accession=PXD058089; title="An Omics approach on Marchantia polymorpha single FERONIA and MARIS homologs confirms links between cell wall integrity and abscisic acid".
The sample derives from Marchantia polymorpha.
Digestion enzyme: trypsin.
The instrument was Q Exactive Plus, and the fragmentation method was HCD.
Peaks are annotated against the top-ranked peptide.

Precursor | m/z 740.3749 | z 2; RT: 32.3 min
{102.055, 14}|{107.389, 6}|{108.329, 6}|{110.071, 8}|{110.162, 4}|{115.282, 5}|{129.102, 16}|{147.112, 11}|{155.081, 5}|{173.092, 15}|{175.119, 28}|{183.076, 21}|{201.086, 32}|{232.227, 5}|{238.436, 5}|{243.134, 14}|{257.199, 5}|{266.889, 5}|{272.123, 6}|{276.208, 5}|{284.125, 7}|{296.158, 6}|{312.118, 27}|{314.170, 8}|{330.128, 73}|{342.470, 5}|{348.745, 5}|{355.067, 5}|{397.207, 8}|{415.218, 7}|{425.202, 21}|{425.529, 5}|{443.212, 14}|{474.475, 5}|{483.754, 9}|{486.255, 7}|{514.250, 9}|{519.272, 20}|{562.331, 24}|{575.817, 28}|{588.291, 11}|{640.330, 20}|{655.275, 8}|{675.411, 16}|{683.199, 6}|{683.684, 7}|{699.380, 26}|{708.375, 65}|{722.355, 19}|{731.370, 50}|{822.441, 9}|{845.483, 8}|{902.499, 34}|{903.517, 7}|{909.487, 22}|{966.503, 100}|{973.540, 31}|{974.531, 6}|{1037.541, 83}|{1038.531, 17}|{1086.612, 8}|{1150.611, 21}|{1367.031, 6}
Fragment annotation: 175.119: y1 +R, 562.331: y5, 675.411: y6 +I, 822.441: y7 +M[Oxidation], 909.487: y8 +S, 966.503: y9 +G, 483.754: y9++, 1037.541: y10 +A, 519.272: y10++, 1150.611: y11 +L, 575.817: y11++, 640.330: y12++ +E, 201.086: b2 +EA, 330.128: b3 +E, 443.212: b4 +L, 514.250: b5 +A, 845.483: y8-CH4SO, 902.499: y9-CH4SO, 973.540: y10-CH4SO, 183.076: b2-H2O, 312.118: b3-H2O, 425.202: b4-H2O, 102.055: a1, 173.092: a2, 415.218: a4, 486.255: a5, 708.375: prec-CH4SO++, 731.370: prec-H2O++, 243.134: int(EL), 296.158: int(AEL-H2O), 314.170: int(AEL)
Candidate sequences:
* EAELAGSM[Oxidation]IGTTKR	0.99
Modified residues: oxidation on M8; Molecular formula: C60H106N18O23S; Mass error: -3.1 ppm; Share of listed intensity explained: 77%; Backbone bonds with an ion: 9 of 13; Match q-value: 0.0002; Protein: Adenylosuccinate synthetase, chloroplastic (PURA, A0A176VFQ6); Position in protein: 212-225; Species: Marchantia polymorpha; Measured neutral mass: 1478.735 Da